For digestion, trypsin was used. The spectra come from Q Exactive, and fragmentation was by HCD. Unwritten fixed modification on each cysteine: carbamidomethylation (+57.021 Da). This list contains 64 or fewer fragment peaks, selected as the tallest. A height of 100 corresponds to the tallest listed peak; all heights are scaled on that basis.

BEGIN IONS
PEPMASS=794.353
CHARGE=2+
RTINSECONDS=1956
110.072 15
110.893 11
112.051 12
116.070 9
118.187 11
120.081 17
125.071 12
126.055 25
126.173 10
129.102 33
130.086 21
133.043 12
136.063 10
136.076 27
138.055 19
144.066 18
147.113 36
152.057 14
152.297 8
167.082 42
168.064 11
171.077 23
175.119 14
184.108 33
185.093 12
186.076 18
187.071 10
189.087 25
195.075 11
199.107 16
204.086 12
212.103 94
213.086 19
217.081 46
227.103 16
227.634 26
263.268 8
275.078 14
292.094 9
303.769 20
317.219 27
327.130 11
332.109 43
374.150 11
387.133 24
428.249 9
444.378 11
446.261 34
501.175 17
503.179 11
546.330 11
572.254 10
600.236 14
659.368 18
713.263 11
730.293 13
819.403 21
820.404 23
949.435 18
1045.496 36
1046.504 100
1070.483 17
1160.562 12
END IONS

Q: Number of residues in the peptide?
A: It has 14 residues.

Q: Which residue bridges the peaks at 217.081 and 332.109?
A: Taking the difference yields 115.028, in agreement with aspartate (D), residue mass 115.027.

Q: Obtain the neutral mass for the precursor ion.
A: 1586.691 Da, where the mass equals 2 times (m/z − 1.00728).

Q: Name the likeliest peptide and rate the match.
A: TDDPNPECNVEGLK (0.99)

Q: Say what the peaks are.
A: 129.102 y1-H2O+; 130.086 y1-NH3+; 133.043 imm C(cam); 147.113 y1+; 189.087 a2+; 217.081 b2+; 317.219 y3+; 327.130 int. DPN; 332.109 b3+; 374.150 int. CNV; 387.133 int. PEC; 428.249 y4-H2O+; 446.261 y4+; 501.175 int. NPEC; 659.368 y6+; 819.403 y7+; 1045.496 y9+

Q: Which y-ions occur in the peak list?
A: y1, y3, y4, y6, y7 and y9.

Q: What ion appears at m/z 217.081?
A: The ion at m/z 217.081 is b2+, corresponding to the first 2 residues (TD), charge 1+.